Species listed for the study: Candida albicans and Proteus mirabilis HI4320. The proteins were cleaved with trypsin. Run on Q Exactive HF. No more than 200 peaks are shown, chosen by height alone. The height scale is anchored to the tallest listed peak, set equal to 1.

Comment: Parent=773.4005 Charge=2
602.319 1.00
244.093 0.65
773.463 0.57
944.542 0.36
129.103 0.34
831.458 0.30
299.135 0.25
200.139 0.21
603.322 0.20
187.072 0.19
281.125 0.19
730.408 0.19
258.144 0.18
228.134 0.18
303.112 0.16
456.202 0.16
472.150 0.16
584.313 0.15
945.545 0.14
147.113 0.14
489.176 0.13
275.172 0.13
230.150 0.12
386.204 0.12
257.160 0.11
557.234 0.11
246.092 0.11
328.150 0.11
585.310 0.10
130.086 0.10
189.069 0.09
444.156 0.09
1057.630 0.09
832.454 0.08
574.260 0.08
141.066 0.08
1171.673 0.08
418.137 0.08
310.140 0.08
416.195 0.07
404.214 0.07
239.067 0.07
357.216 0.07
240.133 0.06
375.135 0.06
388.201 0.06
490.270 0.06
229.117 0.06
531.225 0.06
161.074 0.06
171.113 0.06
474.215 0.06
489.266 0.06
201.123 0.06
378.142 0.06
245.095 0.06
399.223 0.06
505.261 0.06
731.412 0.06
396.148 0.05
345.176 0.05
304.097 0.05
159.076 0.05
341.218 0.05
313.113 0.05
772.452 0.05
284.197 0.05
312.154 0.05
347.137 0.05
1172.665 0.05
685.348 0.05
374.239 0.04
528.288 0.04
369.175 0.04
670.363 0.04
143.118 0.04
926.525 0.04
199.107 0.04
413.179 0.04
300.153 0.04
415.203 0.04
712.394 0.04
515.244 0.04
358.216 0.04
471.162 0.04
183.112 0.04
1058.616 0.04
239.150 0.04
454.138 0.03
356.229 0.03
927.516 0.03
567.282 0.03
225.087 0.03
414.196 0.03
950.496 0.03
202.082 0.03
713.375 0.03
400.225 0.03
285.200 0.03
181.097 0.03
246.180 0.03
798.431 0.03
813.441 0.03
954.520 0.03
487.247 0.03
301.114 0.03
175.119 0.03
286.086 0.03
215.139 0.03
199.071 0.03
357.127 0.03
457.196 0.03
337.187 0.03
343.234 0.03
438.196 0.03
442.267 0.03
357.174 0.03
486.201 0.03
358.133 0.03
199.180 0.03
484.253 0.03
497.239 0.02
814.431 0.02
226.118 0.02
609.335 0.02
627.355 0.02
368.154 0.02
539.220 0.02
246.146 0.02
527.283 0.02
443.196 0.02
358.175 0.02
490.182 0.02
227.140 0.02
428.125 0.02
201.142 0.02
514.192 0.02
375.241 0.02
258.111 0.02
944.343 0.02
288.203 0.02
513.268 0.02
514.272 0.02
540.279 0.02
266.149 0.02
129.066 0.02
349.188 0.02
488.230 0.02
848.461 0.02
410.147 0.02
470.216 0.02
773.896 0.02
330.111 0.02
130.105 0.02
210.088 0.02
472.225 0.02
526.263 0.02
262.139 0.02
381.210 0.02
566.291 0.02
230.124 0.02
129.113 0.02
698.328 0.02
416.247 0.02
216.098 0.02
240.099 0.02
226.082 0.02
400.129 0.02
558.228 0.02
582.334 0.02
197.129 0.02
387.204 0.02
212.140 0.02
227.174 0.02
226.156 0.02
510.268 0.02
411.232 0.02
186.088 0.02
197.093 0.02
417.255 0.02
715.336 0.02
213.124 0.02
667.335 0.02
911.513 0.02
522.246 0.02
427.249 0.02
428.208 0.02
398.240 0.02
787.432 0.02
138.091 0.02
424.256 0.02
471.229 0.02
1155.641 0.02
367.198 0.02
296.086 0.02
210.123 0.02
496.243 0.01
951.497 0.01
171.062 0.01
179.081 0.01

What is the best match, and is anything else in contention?
ADGMNIITKPTEQK
Probability correct: 0.99

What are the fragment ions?
y1 +K	147.113
y2 +Q	275.172
y3 +E	404.214
y4 +T	505.261
y5 +P	602.319
y6 +K	730.408
y7 +T	831.458
y8 +I	944.542
y9 +I	1057.630
y10 +N	1171.673
b2 +AD	187.072
b3 +G	244.093
b4 +M	375.135
b5 +N	489.176
y1-18	129.103
y1-17	130.086
y2-18	257.160
y2-17	258.144
y3-18	386.204
y4-18	487.247
y4-17	488.230
y6-18	712.394
y6-17	713.375
y7-18	813.441
y7-17	814.431
y8-18	926.525
y8-17	927.516
b3-18	226.082
b4-18	357.127
b5-18	471.162
b5-17	472.150
a2	159.076
a3	216.098
a4	347.137
GM-28 internal	161.074
PT-28 internal	171.113
PT-18 internal	181.097
GM internal	189.069
IT-18 internal	197.129
PT internal	199.107
II-28 internal	199.180
NI-28 internal	200.139
TK-18 internal	212.140
IT internal	215.139
KP internal	226.156
II internal	227.174
NI internal	228.134
TK internal	230.150
EQ-18 internal	240.099
MN internal	246.092
EQ internal	258.111
GMN internal	303.112
DGM internal	304.097
PTE-18 internal	310.140
PTE internal	328.150
NII internal	341.218
ITK internal	343.234
GMNI internal	416.195
DGMN internal	418.137
NIIT internal	442.267
y1-18 M+1	130.105
NI-28 internal M+1	201.142
b3 M+1	245.095
y3-18 M+1	387.204
b5 M+1	490.182
y5 M+1	603.322
y6 M+1	731.412
y8 M+1	945.545

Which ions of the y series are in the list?
y1, y2, y3, y4, y5, y6, y7, y8, y9 and y10.

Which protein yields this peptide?
3-oxoacyl-[acyl-carrier-protein] synthase 1 (fabB, B4EZG2, Proteus mirabilis), residues 365 to 378.

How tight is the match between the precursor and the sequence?
Theoretical m/z = 773.4007, thus error = -0.3 ppm.